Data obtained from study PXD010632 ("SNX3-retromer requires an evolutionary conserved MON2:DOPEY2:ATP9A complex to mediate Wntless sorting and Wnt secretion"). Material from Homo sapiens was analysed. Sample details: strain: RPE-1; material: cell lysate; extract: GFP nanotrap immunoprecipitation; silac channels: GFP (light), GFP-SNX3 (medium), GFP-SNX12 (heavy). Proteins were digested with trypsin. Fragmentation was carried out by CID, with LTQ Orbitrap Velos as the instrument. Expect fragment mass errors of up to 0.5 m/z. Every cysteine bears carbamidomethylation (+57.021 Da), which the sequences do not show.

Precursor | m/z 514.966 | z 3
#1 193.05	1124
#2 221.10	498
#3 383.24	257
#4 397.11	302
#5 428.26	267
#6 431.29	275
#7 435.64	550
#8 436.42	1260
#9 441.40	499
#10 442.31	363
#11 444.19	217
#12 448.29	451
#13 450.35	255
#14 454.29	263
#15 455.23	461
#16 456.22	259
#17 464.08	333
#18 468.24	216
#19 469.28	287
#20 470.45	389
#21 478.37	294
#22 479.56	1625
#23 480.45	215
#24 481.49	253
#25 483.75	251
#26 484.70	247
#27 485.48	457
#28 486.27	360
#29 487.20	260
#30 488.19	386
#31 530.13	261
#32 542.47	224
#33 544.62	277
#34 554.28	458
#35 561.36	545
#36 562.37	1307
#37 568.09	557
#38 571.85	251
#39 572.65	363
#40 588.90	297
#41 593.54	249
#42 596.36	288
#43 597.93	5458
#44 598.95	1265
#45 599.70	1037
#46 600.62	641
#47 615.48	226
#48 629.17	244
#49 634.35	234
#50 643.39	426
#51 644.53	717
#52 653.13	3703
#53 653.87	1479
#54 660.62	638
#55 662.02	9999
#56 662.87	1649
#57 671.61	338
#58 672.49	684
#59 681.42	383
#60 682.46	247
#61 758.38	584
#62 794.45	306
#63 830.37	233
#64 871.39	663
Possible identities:
1. GYQSVTLLLLHYK(+8.01) - very strong, 99%
Mods: a heavy SILAC label on K13
Chemical formula: C67[13C]6H115N15[15N]2O19
Monoisotopic mass: 1541.8697 Da
Matched intensity: 51%
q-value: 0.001
Source protein: Ankyrin repeat domain-containing protein 27 (ANKRD27, Q96NW4)
Residues: 507-519
Precursor neutral mass: 1541.876 Da
Peak annotations: 193.05 a2+, 221.10 b2+, 436.42 b4+, 455.23 y3+, 479.56 b9-H2O++, 597.93 y10++, 653.13 y11-H2O++, 662.02 y11++, 681.42 y5+, 794.45 y6+